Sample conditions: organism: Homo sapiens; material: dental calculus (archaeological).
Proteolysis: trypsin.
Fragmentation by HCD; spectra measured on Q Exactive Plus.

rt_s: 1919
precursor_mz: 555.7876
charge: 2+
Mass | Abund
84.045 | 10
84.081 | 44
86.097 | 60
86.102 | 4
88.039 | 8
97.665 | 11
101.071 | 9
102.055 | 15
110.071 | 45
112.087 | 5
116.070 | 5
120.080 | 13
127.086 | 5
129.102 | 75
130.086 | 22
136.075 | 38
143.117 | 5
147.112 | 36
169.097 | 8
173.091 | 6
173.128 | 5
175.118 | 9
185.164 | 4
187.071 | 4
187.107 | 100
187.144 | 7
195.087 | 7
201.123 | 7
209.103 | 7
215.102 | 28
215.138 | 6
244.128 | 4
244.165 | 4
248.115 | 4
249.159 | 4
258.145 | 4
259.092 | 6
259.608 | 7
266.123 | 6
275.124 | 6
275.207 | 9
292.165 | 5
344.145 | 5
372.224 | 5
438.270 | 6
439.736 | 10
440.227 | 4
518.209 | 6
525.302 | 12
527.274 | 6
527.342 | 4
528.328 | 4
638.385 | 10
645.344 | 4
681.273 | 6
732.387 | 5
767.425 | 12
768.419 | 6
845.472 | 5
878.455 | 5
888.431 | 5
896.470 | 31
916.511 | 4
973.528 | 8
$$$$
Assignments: {"147.112": "y1", "275.207": "y2", "438.270": "y3", "525.302": "y4", "638.385": "y5", "767.425": "y6", "896.470": "y7", "215.102": "b2", "344.145": "b3", "129.102": "y1-H2O", "130.086": "y1-NH3", "878.455": "y7-H2O", "439.736": "y7-H2O²⁺", "440.227": "y7-NH3²⁺", "88.039": "a1", "187.107": "a2", "173.128": "int LS-CO", "201.123": "int LS", "259.092": "int EE", "292.165": "int YK", "84.045": "immonium E-H2O", "84.081": "immonium K-NH3", "86.097": "immonium L/I", "102.055": "immonium E", "136.075": "immonium Y"}
Sequence: DVEELSYKK
ID confidence: high, 99%
Mods: none | Theoretical neutral mass: 1109.5605 Da | Explained intensity: 68% | Observed mass: 1109.561 Da | Order not shown by the fragments: D1-V2